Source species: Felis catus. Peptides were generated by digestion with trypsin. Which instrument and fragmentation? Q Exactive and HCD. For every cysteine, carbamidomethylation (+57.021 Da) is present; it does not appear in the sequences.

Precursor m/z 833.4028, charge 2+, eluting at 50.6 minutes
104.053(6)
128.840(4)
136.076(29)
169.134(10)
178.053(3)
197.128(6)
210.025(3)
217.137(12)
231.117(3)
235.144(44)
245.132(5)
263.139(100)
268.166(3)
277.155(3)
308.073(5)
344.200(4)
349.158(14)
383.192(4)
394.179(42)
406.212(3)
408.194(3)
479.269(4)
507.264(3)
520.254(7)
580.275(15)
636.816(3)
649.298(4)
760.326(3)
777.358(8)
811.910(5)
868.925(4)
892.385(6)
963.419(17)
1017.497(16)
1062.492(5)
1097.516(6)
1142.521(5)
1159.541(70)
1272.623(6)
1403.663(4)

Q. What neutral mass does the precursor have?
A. Evaluating 2 × (m/z − 1.00728) gives 1664.791 Da.

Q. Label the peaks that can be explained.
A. {"104.053": "M immonium", "136.076": "Y immonium", "169.134": "int PV-28", "197.128": "int PV", "217.137": "int ML-28", "231.117": "int VM", "235.144": "a_2", "245.132": "int ML", "263.139": "b_2", "268.166": "int PVA", "344.200": "int VML", "383.192": "int PVAD", "394.179": "b_3", "406.212": "y_3", "479.269": "a_4", "507.264": "b_4", "520.254": "y_4", "580.275": "y_10(2+)", "636.816": "y_11(2+)", "649.298": "y_5", "760.326": "y_6-17", "777.358": "y_6", "892.385": "y_7", "963.419": "y_8", "1062.492": "y_9", "1142.521": "y_10-17", "1159.541": "y_10", "1272.623": "y_11", "1403.663": "y_12"}

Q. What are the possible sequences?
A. YVMLPVADQENCVK (99%)

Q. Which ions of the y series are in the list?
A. y3, y4, y5, y6, y7, y8, y9, y10, y11 and y12.

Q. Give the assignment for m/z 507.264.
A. Assignment for m/z 507.264: b_4, i.e. the first 4 residues (YVML), charge 1+.

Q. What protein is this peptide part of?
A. Haptoglobin (E3UTY9), residues 239 to 252 (shared; other genes: 4).

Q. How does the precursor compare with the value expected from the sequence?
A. The mass error is +0.5 ppm, as the calculated m/z is 833.4024.